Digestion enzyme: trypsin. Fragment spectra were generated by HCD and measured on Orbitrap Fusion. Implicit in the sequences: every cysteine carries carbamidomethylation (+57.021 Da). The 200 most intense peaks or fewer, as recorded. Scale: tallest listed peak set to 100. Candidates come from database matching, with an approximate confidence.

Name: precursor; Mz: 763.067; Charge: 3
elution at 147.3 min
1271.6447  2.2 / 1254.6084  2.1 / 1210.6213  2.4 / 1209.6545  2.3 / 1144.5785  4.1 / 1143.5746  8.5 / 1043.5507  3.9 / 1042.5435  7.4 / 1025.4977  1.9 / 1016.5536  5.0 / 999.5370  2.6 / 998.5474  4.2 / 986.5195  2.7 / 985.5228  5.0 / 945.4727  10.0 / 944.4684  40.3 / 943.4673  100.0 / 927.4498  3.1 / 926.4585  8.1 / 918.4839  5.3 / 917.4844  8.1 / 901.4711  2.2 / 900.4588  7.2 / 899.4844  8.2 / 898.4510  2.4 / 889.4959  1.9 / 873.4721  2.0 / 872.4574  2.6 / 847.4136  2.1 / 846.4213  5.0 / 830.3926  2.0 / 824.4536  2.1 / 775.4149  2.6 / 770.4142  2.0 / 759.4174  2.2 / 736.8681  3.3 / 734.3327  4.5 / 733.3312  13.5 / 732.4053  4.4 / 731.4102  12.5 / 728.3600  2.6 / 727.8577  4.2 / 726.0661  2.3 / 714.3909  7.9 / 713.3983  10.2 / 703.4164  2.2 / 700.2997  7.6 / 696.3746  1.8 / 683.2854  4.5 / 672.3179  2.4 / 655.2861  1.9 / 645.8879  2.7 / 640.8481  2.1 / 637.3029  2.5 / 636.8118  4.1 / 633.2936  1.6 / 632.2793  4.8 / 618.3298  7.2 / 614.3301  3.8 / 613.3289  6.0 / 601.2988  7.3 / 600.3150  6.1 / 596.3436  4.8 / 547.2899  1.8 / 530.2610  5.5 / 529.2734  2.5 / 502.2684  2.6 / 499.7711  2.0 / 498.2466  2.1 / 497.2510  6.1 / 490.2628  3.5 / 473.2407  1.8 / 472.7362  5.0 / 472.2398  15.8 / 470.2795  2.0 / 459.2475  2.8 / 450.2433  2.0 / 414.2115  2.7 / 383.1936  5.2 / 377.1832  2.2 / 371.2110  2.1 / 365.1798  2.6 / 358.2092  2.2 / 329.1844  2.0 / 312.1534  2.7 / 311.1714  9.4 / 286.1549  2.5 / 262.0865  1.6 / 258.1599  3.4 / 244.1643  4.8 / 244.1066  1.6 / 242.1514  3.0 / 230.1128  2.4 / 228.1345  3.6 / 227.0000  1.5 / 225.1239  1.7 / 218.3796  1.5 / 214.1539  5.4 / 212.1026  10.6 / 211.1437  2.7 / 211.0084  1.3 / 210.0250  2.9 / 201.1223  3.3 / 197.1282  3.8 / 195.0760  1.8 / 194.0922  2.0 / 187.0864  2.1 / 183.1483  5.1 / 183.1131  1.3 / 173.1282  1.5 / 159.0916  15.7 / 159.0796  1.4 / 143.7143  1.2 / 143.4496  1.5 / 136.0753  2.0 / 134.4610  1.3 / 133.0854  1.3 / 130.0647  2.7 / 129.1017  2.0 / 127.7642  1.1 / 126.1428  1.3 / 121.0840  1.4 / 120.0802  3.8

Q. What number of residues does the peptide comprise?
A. Peptide length = 20 residues.

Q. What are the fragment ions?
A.
y2 +PK 244.1643
y3 +N 358.2092
y5 +CN 632.2793
y6 +T 733.3312
y7 +L 846.4213
y8 +P 943.4673
y8^2 472.2398
y9 +V 1042.5435
y10 +T 1143.5746
y11 +Q 1271.6447
b2 +QL 242.1514
b3 +S 329.1844
b5 +AF 547.2899
b6 +A 618.3298
b7 +I 731.4102
b8 +W 917.4844
b9 +V 1016.5536
y1-H2O 129.1017
y8-NH3 926.4585
y9-NH3 1025.4977
y11-NH3 1254.6084
b2-NH3 225.1239
b3-H2O 311.1714
b3-NH3 312.1534
b4-NH3 383.1936
b5-H2O 529.2734
b5-NH3 530.2610
b6-H2O 600.3150
b6-NH3 601.2988
b7-H2O 713.3983
b7-NH3 714.3909
b8-H2O 899.4844
b8-NH3 900.4588
b9-H2O 998.5474
b9-NH3 999.5370
a2 214.1539
a7 703.4164
a8 889.4959
internal-LS-CO 173.1282
internal-LS-H2O 183.1131
internal-PL-CO 183.1483
internal-VP 197.1282
internal-LS 201.1223
internal-PL 211.1437
internal-NP 212.1026
internal-VQ 228.1345
internal-QT 230.1128
internal-WV-CO 258.1599
internal-TC 262.0865
internal-WV 286.1549
internal-AIW 371.2110
internal-SAFA 377.1832
internal-WVQ 414.2115
internal-AIWV 470.2795
imm. F 120.0802
imm. W 159.0916
y6 13C 734.3327
b8 13C 918.4839
y8 13C 944.4684
y8 13C2 945.4727
y9 13C 1043.5507
y10 13C 1144.5785

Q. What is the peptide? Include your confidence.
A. {"QLSAFAIWVQTVPLTCNNPK": "99%"}

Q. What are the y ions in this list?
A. y2, y3, y5, y6, y7, y8, y9, y10 and y11.

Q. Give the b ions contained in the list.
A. b2, b3, b5, b6, b7, b8 and b9.

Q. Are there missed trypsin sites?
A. It has none.